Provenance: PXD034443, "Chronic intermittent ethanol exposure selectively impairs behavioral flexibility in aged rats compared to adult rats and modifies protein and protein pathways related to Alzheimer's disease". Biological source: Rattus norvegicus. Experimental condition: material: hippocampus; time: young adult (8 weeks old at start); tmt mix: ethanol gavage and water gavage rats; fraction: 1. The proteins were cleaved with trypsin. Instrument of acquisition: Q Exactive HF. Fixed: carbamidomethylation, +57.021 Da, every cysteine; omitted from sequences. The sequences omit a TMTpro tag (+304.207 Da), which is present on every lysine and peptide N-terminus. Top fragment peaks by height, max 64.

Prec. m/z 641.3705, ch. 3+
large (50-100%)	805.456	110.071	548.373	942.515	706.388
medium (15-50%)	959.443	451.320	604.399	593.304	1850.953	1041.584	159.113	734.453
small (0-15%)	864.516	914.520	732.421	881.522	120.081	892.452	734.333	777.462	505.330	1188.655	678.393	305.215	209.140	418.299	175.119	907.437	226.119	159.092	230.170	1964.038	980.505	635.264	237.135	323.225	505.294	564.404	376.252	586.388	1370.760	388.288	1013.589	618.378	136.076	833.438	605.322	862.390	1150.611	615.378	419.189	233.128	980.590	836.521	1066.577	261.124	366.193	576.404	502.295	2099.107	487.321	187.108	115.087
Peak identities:
* 451.320 = y1
* 548.373 = y2
* 734.453 = y3
* 881.522 = y4
* 980.590 = y5
* 376.252 = b1
* 593.304 = b3
* 706.388 = b4
* 805.456 = b5
* 942.515 = b6
* 1041.584 = b7
* 1188.655 = b8
* 678.393 = a4
* 777.462 = a5
* 914.520 = a6
* 1013.589 = a7
* 209.140 = int. VH-CO
* 237.135 = int. VH
* 110.071 = imm(H)
* 120.081 = imm(F)
* 159.092 = imm(W)
* 305.215 = cleaved tag
First choice: AGCLVHVFWPK [near certain]
Modifications: only the fixed ones
Mass error: +0.2 ppm
Bonds covered: 9 of 10
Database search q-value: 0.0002
Order not fixed by the main ion series: G2-C3